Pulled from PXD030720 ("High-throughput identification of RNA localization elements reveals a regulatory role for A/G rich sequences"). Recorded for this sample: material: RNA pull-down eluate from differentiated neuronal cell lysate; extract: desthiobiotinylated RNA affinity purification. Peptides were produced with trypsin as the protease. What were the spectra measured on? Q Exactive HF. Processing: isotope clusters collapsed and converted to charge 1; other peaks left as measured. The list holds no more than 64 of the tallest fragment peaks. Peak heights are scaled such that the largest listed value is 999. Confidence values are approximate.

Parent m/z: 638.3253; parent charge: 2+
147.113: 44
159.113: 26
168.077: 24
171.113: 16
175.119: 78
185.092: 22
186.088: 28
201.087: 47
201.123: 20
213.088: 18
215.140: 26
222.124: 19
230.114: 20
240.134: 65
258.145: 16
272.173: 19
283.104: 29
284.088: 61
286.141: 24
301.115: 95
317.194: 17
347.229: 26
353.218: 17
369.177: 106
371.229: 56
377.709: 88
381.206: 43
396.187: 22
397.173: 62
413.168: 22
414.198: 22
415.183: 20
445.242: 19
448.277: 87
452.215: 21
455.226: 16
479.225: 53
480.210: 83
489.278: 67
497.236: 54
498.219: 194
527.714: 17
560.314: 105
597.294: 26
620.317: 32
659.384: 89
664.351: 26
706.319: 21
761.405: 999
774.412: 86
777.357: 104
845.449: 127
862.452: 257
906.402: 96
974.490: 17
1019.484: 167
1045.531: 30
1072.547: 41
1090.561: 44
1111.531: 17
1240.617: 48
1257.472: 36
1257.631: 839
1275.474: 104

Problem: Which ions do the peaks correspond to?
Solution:
761.405	y7
862.452	y8
498.219	b5-NH3
301.115	b3
448.277	y4
397.173	b4-NH3
284.088	b3-NH3
497.236	b5-H2O
1090.561	y10
147.113	y1
381.206	y7^2
1072.547	y10-H2O
283.104	b3-H2O
186.088	b2
664.351	y6
215.140	internal-LT
347.229	y3
286.141	internal-GDL
168.077	b2-H2O
396.187	b4-H2O
185.092	internal-PS
414.198	b4
415.183	internal-TPSE
201.123	internal-SL
1111.531	b11-H2O

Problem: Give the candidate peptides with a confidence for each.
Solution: QGDLTPSETSLK
Conf.: 99%

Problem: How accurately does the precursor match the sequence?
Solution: Using the theoretical m/z of 638.3250, one obtains an error of +0.5 ppm.

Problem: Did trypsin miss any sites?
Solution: No missed cleavages.